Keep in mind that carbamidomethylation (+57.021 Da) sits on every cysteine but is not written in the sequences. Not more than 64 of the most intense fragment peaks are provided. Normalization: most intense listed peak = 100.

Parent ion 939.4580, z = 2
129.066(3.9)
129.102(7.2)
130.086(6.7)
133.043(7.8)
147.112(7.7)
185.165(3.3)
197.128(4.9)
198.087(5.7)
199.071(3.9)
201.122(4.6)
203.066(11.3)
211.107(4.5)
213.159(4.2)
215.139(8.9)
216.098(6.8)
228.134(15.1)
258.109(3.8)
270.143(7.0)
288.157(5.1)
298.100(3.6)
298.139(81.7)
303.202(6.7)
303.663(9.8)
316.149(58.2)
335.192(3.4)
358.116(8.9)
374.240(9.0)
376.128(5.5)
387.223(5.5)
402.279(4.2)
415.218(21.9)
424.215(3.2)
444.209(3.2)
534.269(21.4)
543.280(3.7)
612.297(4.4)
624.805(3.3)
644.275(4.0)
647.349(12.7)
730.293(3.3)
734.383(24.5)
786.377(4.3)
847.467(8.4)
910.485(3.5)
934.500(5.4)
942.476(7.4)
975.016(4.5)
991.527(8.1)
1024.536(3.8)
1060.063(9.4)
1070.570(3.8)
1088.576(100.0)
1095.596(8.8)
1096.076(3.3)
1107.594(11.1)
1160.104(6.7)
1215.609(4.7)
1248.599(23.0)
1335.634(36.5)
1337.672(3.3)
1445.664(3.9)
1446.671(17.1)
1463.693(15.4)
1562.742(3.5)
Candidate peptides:
  DSLVQSCPGSLSLCAGVK: 0.99
Modifications: only the fixed ones | Chemical formula: C77H132N22O28S2 | Theoretical neutral mass: 1876.9023 Da | Error: -0.4 ppm | Explained intensity: 80% | Source protein: Serine/arginine repetitive matrix protein 2 (SRRM2, Q9UQ35) | Organism: Homo sapiens | Precursor neutral mass: 1876.901 Da | Residues whose order the peaks leave open: D1-S2, G16-V17
Ions assigned:
| m/z | ion |
|---|---|
| 129.066 | AG internal |
| 129.102 | y1-H2O |
| 130.086 | y1-NH3 |
| 133.043 | imm. C(cam) |
| 147.112 | y1 |
| 185.165 | LV-CO internal |
| 198.087 | QS-H2O internal |
| 201.122 | SL internal |
| 203.066 | b2 |
| 213.159 | LV internal |
| 216.098 | QS internal |
| 228.134 | VQ internal |
| 288.157 | a3 |
| 298.139 | b3-H2O |
| 303.202 | y3 |
| 316.149 | b3 |
| 358.116 | QSC-H2O internal |
| 374.240 | y4 |
| 376.128 | QSC internal |
| 387.223 | a4 |
| 415.218 | b4 |
| 534.269 | y5 |
| 543.280 | b5 |
| 612.297 | b6-H2O |
| 624.805 | y12(2+) |
| 647.349 | y6 |
| 734.383 | y7 |
| 847.467 | y8 |
| 934.500 | y9 |
| 991.527 | y10 |
| 1070.570 | y11-H2O |
| 1088.576 | y11 |
| 1248.599 | y12 |
| 1335.634 | y13 |
| 1446.671 | y14-NH3 |
| 1463.693 | y14 |

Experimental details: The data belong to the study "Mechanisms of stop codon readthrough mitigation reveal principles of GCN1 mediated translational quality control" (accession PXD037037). The study covers Caenorhabditis elegans and Homo sapiens. The peptides come from proteins digested with trypsin. MS2 spectra: HCD, acquired on Q Exactive HF.